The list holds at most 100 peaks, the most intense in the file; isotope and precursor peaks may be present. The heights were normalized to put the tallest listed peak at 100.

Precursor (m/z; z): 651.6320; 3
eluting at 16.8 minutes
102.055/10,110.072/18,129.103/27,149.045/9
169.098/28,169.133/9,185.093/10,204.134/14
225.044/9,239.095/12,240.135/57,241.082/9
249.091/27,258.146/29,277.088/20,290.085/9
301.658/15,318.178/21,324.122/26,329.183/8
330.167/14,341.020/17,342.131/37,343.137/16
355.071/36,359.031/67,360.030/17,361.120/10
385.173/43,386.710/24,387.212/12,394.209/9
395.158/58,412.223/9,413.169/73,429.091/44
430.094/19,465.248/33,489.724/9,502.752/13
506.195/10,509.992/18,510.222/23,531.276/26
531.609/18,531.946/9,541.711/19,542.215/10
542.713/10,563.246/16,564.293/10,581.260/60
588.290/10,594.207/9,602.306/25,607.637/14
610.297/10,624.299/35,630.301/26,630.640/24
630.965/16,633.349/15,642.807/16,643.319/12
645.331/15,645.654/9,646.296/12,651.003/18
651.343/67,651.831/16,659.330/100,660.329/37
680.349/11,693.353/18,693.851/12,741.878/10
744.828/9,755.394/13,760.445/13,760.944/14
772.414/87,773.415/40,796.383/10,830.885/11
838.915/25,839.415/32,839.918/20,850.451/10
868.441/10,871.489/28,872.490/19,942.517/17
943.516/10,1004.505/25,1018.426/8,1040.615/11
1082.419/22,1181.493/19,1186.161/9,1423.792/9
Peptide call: M[Oxidation]ESTEKC[Carbamidomethyl]EAVIGHFNGK
Conf.: 99%
Formula: C81H129N23O29S2 | Mass error: -1.3 ppm | Intensity explained: 40% | Bond coverage: 10 of 16 | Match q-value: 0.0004 | Organism: Homo sapiens | Neutral mass: 1951.874 Da | Order not fixed by the main ion series: M1-E2, S3-E5, K6-E8, G16-K17
What each peak is: 102.06 immonium E, 110.07 immonium H, 129.10 y1-H2O, 204.13 y2, 249.09 a2, 277.09 b2, 301.66 y5^2, 318.18 y3, 330.17 y6^2, 361.12 internal C[Carbamidomethyl]EA, 386.71 y7^2, 387.21 y7^2 isotope, 465.25 y4, 506.20 b8^2, 541.71 b9^2, 542.22 b9^2 isotope, 542.71 b9^2 2nd isotope, 594.21 b5, 602.31 y5, 630.30 parent-CH4SO^3, 630.64 parent-CH4SO^3 isotope, 659.33 y6, 660.33 y6 isotope, 680.35 y12^2, 744.83 b13^2, 755.39 y7-NH3, 772.41 y7, 773.42 y7 isotope, 838.92 y15^2, 839.42 y15^2 isotope, 839.92 y15^2 2nd isotope, 871.49 y8, 872.49 y8 isotope, 942.52 y9, 943.52 y9 isotope, 1082.42 b9, 1181.49 b10

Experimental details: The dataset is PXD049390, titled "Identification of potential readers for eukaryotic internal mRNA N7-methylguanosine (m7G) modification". Species sampled: Homo sapiens. The study looks for proteins that preferentially bind internal N7-methylguanosine (m7G) in mRNA. Biotinylated in vitro transcribed RNA probes carrying unmodified G or m7G were incubated with HepG2 cell lysate, and the streptavidin pull-downs were analysed by gel-fractionated protein mass spectrometry, one sample per probe split into 10 gel bands. The peptides come from proteins digested with trypsin. Instrument = Orbitrap Fusion Lumos.